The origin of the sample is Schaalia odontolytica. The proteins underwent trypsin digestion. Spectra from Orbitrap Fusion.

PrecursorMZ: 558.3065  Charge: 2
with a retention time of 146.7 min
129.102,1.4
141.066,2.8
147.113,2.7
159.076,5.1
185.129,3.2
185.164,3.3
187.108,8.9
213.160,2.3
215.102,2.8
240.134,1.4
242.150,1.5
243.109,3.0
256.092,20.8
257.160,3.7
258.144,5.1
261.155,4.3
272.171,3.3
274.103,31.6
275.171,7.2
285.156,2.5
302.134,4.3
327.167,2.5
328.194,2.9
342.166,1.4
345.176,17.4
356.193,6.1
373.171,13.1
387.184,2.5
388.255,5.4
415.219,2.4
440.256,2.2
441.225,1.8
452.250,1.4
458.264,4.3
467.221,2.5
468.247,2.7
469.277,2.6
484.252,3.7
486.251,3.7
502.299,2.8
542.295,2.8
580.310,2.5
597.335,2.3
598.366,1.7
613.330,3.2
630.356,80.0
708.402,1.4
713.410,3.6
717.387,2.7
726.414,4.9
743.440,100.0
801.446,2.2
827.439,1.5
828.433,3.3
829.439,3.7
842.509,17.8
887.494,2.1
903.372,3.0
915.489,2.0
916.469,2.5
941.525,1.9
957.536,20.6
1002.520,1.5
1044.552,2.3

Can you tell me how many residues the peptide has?
It has 11 residues.

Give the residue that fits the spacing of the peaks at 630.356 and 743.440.
A residue mass of 113.084, that of leucine or isoleucine (L/I), matches the observed gap of 113.084.

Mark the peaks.
147.113 [y1 +K], 275.171 [y2 +Q], 388.255 [y3 +L], 502.299 [y4 +N], 630.356 [y6 +AG], 743.440 [y7 +L], 842.509 [y8 +V], 957.536 [y9 +D], 159.076 [b2 +AS], 274.103 [b3 +D], 373.171 [b4 +V], 486.251 [b5 +L], 129.102 [y1-H2O], 257.160 [y2-H2O], 258.144 [y2-NH3], 542.295 [y5-NH3], 613.330 [y6-NH3], 726.414 [y7-NH3], 141.066 [b2-H2O], 256.092 [b3-H2O], 468.247 [b5-H2O], 345.176 [a4], 458.264 [a5], 185.129 [internal LA], 185.164 [internal VL-CO], 187.108 [internal DV-CO], 213.160 [internal VL], 215.102 [internal DV], 242.150 [internal LQ], 243.109 [internal AGN], 285.156 [internal GNL], 302.134 [internal SDV], 356.193 [internal NLQ], 415.219 [internal SDVL]

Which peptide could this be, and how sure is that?
ASDVLAGNLQK
Assignment confidence: 99%

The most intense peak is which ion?
The ion y7 accounts for m/z 743.440: the last 7 residues (LAGNLQK), charge 1+.

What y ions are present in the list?
y1, y2, y3, y4, y6, y7, y8 and y9.

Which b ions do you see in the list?
b2, b3, b4 and b5.

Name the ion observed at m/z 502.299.
That's y4 at m/z 502.299, in other words the last 4 residues (NLQK), charge 1+.